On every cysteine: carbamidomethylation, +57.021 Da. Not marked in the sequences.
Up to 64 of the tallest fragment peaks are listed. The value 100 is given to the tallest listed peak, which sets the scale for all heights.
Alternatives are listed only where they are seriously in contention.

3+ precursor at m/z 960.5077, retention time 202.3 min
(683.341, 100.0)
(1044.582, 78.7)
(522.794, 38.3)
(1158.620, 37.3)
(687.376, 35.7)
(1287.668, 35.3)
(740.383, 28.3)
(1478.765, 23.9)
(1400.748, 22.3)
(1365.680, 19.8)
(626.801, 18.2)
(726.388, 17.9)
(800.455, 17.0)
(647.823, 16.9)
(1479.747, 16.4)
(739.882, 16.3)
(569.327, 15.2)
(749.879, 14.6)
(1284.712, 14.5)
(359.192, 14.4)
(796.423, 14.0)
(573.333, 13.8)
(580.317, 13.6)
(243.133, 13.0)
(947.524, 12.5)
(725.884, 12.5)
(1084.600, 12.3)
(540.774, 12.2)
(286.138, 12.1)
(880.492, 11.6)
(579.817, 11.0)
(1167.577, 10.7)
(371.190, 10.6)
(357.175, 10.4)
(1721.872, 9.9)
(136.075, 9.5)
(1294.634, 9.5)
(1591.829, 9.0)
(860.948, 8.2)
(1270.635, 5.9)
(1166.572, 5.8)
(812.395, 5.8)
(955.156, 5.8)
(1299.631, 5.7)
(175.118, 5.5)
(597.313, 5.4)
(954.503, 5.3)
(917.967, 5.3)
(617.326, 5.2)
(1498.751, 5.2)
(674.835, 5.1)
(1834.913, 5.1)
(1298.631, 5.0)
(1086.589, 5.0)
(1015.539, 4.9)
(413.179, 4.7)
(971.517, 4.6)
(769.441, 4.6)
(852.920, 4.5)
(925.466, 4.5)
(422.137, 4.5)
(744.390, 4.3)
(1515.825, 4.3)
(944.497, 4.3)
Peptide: LGDPAEYAHLVQAIIENPFLNGEVIR isolated at M+1
Conf.: highly likely, 90%
Elemental formula: C131H204N34O39 | Calculated mass: 2877.5025 Da | Bond coverage: 13 of 25 | From protein: 3-hydroxyacyl-CoA dehydrogenase type-2 (HSD17B10, Q99714) | Organism: Homo sapiens | Stretches of unproven order: L1-D3, P4-V11, G22-I25
Marked peaks: 175.118 [y1]; 573.333 [y5]; 687.376 [y6]; 800.455 [y7]; 947.524 [y8]; 1044.582 [y9]; 522.794 [y9^2]; 1158.620 [y10]; 579.817 [y10^2]; 1287.668 [y11]; 1400.748 [y12]; 286.138 [b3]; 1166.572 [b11]; 1294.634 [b12]; 647.823 [b12^2]; 1365.680 [b13]; 683.341 [b13^2]; 1478.765 [b14]; 739.882 [b14^2]; 1591.829 [b15]; 796.423 [b15^2]; 860.948 [b16^2]; 1834.913 [b17]; 917.967 [b17^2]; 1270.635 [y11-NH3]; 674.835 [b13-NH3^2]; 954.503 [p-NH3^3]; 243.133 [internal-IE]; 357.175 [internal-IEN]; 136.075 [imm(Y)]; 580.317 [y10^2 M+1]; 740.383 [b14^2 M+1]; 1167.577 [b11 M+1]

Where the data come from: The sample material stems from Homo sapiens. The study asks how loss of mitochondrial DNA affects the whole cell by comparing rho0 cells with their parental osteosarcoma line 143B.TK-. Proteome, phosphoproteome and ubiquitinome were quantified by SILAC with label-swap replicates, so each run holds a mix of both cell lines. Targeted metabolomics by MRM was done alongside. Sample details: material: cells; strain: 143B.TK- and its rho0 derivative (mixed); method: SILAC labelling, Q Exactive; silac mix: rho0 cells versus parental 143B.TK- cells; fraction: pH 5. Proteins were proteolysed with trypsin. Ions fragmented via HCD.